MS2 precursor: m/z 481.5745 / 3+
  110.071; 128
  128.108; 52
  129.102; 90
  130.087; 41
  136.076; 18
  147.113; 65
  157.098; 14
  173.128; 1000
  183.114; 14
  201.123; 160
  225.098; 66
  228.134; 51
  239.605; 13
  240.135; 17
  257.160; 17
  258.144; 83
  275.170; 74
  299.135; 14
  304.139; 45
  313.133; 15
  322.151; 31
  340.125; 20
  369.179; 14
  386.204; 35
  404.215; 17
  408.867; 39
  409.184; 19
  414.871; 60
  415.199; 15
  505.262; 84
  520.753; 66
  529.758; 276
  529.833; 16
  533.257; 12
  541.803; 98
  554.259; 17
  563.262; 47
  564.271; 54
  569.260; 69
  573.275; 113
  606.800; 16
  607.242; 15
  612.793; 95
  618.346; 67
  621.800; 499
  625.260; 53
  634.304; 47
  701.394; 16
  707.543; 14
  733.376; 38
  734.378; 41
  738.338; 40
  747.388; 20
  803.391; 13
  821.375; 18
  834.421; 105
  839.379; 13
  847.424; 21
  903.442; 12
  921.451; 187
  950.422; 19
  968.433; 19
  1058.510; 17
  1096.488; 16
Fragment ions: 110.071 = H immonium | 129.102 = y1-H2O | 130.087 = y1-NH3 | 147.113 = y1 | 173.128 = a2 | 183.114 = b2-H2O | 201.123 = b2 | 225.098 = internal SH | 257.160 = y2-H2O | 258.144 = y2-NH3 | 275.170 = y2 | 304.139 = internal PSH-H2O | 322.151 = internal PSH | 386.204 = y3-H2O | 404.215 = y3 | 409.184 = internal PSHS | 414.871 = y11+++ | 505.262 = y4 | 520.753 = y9-H2O++ | 529.758 = y9++ | 564.271 = y10-H2O++ | 573.275 = y10++ | 612.793 = y11-H2O++ | 618.346 = y5 | 621.800 = y11++ | 625.260 = internal PSHSSE | 747.388 = y6 | 834.421 = y7 | 903.442 = y8-H2O | 921.451 = y8 | 1058.510 = y9
ID: SIPSHSSELTEQK, probability 0.99
Molecular formula: C60H99N17O24
Precursor error: -2.2 ppm
Bonds covered: 11 of 12
Protein's organism: Homo sapiens
Order taken from the database: S1-I2

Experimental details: Sample species: Homo sapiens. Precursors were fragmented using HCD.